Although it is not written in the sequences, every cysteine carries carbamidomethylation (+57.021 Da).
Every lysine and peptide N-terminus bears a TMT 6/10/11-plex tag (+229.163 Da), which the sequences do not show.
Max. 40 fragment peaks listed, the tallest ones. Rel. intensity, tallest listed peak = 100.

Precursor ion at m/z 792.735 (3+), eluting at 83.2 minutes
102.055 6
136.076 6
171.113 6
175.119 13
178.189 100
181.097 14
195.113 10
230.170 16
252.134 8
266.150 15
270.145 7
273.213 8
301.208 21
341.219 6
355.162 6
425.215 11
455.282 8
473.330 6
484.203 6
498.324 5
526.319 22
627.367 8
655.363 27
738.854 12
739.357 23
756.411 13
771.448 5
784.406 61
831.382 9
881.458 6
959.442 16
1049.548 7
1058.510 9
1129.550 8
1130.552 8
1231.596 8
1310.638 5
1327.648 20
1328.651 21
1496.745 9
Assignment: APGAEEPPAPTAVQCFVYSR 99%
Monoisotopic mass: 2375.1783 Da
Cleavages seen: 13 of 19
Source protein: Gamma-glutamylaminecyclotransferase (GGACT, Q9BVM4)
Residues: 102-121
Neutral mass: 2375.183 Da
Matched peaks: imm(E) 102.055, imm(Y) 136.076, int. AV 171.113, y1 175.119, int. PP 195.113, whole tag 230.170, int. APT-18 252.134, int. PPA 266.150, int. APT 270.145, a1 273.213, b1 301.208, int. PGAE 355.162, y3 425.215, b3 455.282, int. PGAEE 484.203, a4 498.324, b4 526.319, a5 627.367, b5 655.363, a6 756.411, b6 784.406, y6 831.382, b7 881.458, y7 959.442, b9 1049.548, y8 1058.510, y9 1129.550, y9 M+1 1130.552, y11 1327.648, y11 M+1 1328.651

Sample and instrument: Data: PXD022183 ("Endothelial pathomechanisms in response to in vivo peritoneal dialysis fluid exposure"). The sample comes from Homo sapiens. enzyme=trypsin. Spectra from Q Exactive, fragmentation method HCD.